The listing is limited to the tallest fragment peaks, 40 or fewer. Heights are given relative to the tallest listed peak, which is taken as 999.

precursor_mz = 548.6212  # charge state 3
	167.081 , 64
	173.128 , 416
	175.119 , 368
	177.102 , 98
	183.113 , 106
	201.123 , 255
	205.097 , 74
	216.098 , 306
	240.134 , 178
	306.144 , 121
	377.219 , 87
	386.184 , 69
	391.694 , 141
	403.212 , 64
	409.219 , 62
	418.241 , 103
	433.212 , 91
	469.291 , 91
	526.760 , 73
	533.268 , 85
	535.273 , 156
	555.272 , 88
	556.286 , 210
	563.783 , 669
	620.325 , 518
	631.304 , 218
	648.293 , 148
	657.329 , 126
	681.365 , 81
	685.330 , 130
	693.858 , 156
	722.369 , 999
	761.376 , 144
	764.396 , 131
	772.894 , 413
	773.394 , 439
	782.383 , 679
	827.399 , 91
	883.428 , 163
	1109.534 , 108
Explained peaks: y1 = 175.119, y3 = 403.212, y5 = 631.304, y9++ = 535.273, y10++ = 563.783, y11++ = 620.325, y12++ = 693.858, y13++ = 722.369, y14++ = 772.894, b2 = 201.123, y3-NH3 = 386.184, y7-NH3 = 827.399, y9-NH3++ = 526.760, y10-NH3 = 1109.534, y10-NH3++ = 555.272, b2-H2O = 183.113, b3-H2O = 240.134, a2 = 173.128, GF-CO internal = 177.102, GF internal = 205.097, TGF internal = 306.144, y14++ isotope = 773.394
Putative IDs:
* VTGFLGPQGRPMPMR, 99%
Modified residues: none | Formula: C72H118N22O18S2 | Theoretical neutral mass: 1642.8436 Da | Explained intensity: 67% | Protein match: Transcription termination/antitermination protein NusG (nusG, Q5LMP7) | Organism: Ruegeria pomeroyi | Order not shown by the fragments: P7-R10, P11-M12, P13-M14

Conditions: The study covers Alteromonas macleodii and Ruegeria pomeroyi DSS-3. Conditions of this sample: strain: DSS-3; material: cells; medium: acetate. Peptides were produced with trypsin as the protease. The peptides were measured on Orbitrap Fusion.